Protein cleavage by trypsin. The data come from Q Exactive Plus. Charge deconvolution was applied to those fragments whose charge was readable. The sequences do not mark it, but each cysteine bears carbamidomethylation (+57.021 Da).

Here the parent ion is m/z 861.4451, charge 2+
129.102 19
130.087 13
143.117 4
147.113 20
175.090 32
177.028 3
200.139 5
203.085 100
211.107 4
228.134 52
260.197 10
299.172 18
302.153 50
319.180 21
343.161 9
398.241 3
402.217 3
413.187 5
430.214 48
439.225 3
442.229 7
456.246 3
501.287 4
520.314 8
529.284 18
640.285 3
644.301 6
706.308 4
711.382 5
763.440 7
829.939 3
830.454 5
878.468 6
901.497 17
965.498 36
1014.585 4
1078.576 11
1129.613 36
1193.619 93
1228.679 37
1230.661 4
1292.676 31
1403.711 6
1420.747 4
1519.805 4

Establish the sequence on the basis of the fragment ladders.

Converting the precursor at m/z 861.4451 (2+) to neutral mass gives 1720.876 Da.

y fragments, read from the C-terminus, starting with one water and one proton (19.018):
y1 147.113: +128.095 = K
y2 260.197: +113.084 = L/I
y4 520.314: +260.117 = a gap consistent with L/I + M(+15.99), or P + Y
y6 763.440: +243.126 = a gap consistent with D + K, or R + S
y7 878.468: +115.028 = D
y8 965.498: +87.030 = S
y9 1078.576: +113.078 = L/I
y10 1193.619: +115.043 = D
y11 1292.676: +99.057 = V
y12 1420.747: +128.071 = Q
y13 1519.805: +99.058 = V
From the last y ion up to MH+: 202.08 = a gap consistent with A + M, or D + S, or T + T

b series, read from the N-terminus, starting from a proton (1.007):
b2 203.085: +202.078 = a gap consistent with A + M, or D + S, or T + T
b3 302.153: +99.068 = V
b4 430.214: +128.061 = Q
b5 529.284: +99.070 = V
b6 644.301: +115.017 = D

Partial sequence: <202.078>VQVDLSD<243.126><260.117>LK. Each L may be isoleucine.

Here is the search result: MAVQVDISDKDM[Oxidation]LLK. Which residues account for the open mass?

- MA: calculated 202.078, observed 202.078
- KD: calculated 243.122, observed 243.126
- M[Oxidation]L: calculated 260.119, observed 260.117
The peptide's calculated mass is 1720.874 Da.

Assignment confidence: 0.99
Labelled peaks:
- 203.085: b2
- 1193.619: y10
- 228.134: internal VQ
- 302.153: b3
- 430.214: b4
- 1228.679: y11-CH4SO
- 1129.613: y10-CH4SO
- 965.498: y8
- 175.090: a2
- 1292.676: y11
- 147.113: y1
- 129.102: y1-H2O
- 529.284: b5
- 299.172: internal AVQ
- 901.497: y8-CH4SO
- 130.087: y1-NH3
- 1078.576: y9
- 260.197: y2
- 343.161: internal QVD
- 520.314: y4
- 763.440: y6
- 442.229: internal VQVD
- 878.468: y7
- 644.301: b6
- 1403.711: y12-NH3
- 200.139: internal VQ-CO
- 413.187: b4-NH3
- 1420.747: y12
- 1519.805: y13
- 1014.585: y9-CH4SO
- 501.287: a5
- 402.217: a4
- 398.241: internal AVQV
- 456.246: internal QVDI